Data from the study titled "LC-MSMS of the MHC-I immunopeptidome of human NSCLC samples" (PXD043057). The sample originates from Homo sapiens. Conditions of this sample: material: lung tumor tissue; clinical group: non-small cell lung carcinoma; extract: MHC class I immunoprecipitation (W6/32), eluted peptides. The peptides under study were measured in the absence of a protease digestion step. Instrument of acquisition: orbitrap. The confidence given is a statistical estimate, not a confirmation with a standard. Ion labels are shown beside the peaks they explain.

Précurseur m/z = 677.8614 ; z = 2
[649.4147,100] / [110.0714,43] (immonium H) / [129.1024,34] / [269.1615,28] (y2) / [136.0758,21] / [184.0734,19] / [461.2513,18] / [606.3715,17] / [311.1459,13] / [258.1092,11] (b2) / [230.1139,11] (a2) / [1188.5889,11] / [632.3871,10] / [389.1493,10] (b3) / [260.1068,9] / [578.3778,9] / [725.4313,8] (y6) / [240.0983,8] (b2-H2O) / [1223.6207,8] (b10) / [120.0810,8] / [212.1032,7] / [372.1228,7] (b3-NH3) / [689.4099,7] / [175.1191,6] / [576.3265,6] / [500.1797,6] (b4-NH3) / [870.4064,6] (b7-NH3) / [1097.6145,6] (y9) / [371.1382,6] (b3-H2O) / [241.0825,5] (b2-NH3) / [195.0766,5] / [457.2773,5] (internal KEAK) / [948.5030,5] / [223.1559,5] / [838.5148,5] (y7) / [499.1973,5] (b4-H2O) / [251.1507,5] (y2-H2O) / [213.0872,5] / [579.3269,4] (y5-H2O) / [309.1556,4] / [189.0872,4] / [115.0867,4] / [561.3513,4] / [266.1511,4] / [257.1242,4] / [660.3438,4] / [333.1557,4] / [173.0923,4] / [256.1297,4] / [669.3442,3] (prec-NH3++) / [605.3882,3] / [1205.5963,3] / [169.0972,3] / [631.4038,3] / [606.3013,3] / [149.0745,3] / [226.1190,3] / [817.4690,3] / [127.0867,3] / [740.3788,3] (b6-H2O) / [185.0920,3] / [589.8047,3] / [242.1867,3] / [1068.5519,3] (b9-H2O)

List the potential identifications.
{"QEMQLKEAKHI": 0.99}

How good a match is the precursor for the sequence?
+0.6 ppm, based on a calculated m/z of 677.8610.

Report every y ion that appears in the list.
y2, y6, y7 and y9.

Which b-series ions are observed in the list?
b2, b3 and b10.